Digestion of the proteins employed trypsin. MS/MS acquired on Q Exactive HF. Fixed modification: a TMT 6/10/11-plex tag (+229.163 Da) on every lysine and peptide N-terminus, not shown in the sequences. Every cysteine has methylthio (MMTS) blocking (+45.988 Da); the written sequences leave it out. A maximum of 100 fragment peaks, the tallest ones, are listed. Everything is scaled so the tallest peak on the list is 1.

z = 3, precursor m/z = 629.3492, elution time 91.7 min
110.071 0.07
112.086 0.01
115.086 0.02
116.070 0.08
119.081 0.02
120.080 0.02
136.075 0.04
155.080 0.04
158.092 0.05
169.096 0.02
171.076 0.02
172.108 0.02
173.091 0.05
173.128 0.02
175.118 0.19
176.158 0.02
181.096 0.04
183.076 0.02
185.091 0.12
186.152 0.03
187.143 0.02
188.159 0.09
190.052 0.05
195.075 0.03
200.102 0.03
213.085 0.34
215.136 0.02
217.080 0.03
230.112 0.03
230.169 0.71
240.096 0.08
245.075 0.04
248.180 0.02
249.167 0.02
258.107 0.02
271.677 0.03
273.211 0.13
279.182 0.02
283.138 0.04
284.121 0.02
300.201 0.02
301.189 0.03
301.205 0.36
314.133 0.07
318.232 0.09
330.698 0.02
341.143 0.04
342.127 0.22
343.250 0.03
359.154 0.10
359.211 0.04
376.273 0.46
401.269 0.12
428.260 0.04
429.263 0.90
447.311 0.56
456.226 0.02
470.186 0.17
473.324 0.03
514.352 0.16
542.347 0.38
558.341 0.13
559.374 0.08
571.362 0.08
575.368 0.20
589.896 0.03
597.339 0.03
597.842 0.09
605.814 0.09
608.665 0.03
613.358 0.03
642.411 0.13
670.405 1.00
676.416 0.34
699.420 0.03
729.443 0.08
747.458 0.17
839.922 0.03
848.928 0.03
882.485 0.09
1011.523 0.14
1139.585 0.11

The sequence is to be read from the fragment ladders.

Precursor record: m/z 629.3492 | charge 3+ | neutral mass 1885.026 Da.

From the C-terminus, the y series, with water plus one proton (19.018) as its origin:
y1 376.273: +357.255 = K(+229.16)
y2 447.311: +71.038 = A
y3 575.368: +128.057 = Q
y4 676.416: +101.048 = T
y5 747.458: +71.042 = A
The gap from the last y ion to the whole peptide (MH+) is 1138.58, which corresponds to residues not identified by this step

Here is the b series, read from the N-terminus and starting from a proton (1.007):
b1 301.205: +300.198 = A with the terminal +229.16
b2 429.263: +128.058 = Q
b3 542.347: +113.084 = L/I
b4 670.405: +128.058 = Q
b6 882.485: +212.080 = maybe D + P; order not shown
b7 1011.523: +129.038 = E
b8 1139.585: +128.062 = Q

These singly charged ions give only part of the sequence: AQLQ(212.080 Da)EQATQAK. Any L could be I.

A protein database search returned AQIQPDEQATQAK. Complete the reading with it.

PD weighs 212.080, for the gap of 212.080.
The peptide's calculated mass is 1885.031 Da.

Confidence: 99%
What each peak is: 670.405 (b4); 429.263 (b2); 230.169 (tag ion); 447.311 (y2); 376.273 (y1); 542.347 (b3); 301.205 (b1); 676.416 (y4); 213.085 (internal PD); 342.127 (internal PDE); 575.368 (y3); 470.186 (internal QPDE); 747.458 (y5); 514.352 (a3); 1011.523 (b7); 642.411 (a4); 273.211 (a1); 558.341 (y3-NH3); 401.269 (a2); 185.091 (internal PD-CO); 1139.585 (b8); 882.485 (b6); 240.096 (internal EQ-H2O); 729.443 (y5-H2O); 173.091 (internal AT); 245.075 (internal DE); 341.143 (internal QPD); 155.080 (internal AT-H2O); 230.112 (internal TQ); 200.102 (internal QA); 217.080 (internal DE-CO); 258.107 (internal EQ); 172.108 (internal QA-CO)